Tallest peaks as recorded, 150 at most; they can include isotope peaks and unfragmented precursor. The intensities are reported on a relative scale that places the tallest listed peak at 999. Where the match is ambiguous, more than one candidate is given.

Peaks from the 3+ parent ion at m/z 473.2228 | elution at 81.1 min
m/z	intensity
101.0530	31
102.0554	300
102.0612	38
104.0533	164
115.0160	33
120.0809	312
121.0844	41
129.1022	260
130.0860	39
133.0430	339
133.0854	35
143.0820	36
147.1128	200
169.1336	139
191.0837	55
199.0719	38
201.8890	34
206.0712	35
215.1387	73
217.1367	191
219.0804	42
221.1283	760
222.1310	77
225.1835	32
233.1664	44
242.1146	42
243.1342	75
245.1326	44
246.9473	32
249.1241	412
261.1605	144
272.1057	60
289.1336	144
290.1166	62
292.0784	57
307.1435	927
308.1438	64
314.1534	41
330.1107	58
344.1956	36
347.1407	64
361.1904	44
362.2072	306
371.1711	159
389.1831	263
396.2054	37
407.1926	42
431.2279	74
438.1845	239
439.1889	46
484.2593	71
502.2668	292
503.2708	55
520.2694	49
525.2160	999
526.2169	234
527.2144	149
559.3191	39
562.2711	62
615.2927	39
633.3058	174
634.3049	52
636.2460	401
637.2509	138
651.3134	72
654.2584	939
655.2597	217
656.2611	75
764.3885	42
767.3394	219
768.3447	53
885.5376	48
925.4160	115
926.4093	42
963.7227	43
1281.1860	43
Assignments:
m/z 147.1128: y1
m/z 307.1435: y2
m/z 438.1845: y3
m/z 525.2160: y4
m/z 654.2584: y5
m/z 767.3394: y6
m/z 925.4160: y8
m/z 249.1241: b2
m/z 362.2072: b3
m/z 651.3134: b6
m/z 129.1022: y1-H2O
m/z 130.0860: y1-NH3
m/z 289.1336: y2-H2O
m/z 290.1166: y2-NH3
m/z 636.2460: y5-H2O
m/z 344.1956: b3-H2O
m/z 562.2711: b5-H2O
m/z 633.3058: b6-H2O
m/z 221.1283: a2
m/z 191.0837: int(MS-CO)
m/z 215.1387: int(LE-CO)
m/z 217.1367: int(LM-CO)
m/z 219.0804: int(MS)
m/z 233.1664: int(FL-CO)
m/z 243.1342: int(LE)
m/z 245.1326: int(LM)
m/z 261.1605: int(FL)
m/z 292.0784: int(MC(cam))
m/z 102.0554: imm E
m/z 104.0533: imm M
m/z 120.0809: imm F
m/z 133.0430: imm C(cam)
m/z 121.0844: imm F M+1
m/z 222.1310: a2 M+1
m/z 308.1438: y2 M+1
m/z 439.1889: y3 M+1
m/z 526.2169: y4 M+1
m/z 634.3049: b6-H2O M+1
m/z 637.2509: y5-H2O M+1
m/z 655.2597: y5 M+1
m/z 656.2611: y5 M+2
m/z 768.3447: y6 M+1
Suggested sequence: TFLMSALESMC(cam)K
Confidence: firm, 99%
Modified residues: carbamidomethylation on C11; Precursor error: +1.0 ppm; Protein's organism: Homo sapiens; Order not fixed by the main ion series: T1-F2, S5-A6

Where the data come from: The sample under study is from Homo sapiens. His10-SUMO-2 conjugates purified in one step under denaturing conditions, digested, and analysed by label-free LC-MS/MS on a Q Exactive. Experimental condition: strain: U2OS; treatment: untreated; time: 0 h; extract: His10-SUMO-2 conjugate purification (denaturing). Note that fragmentation was by HCD.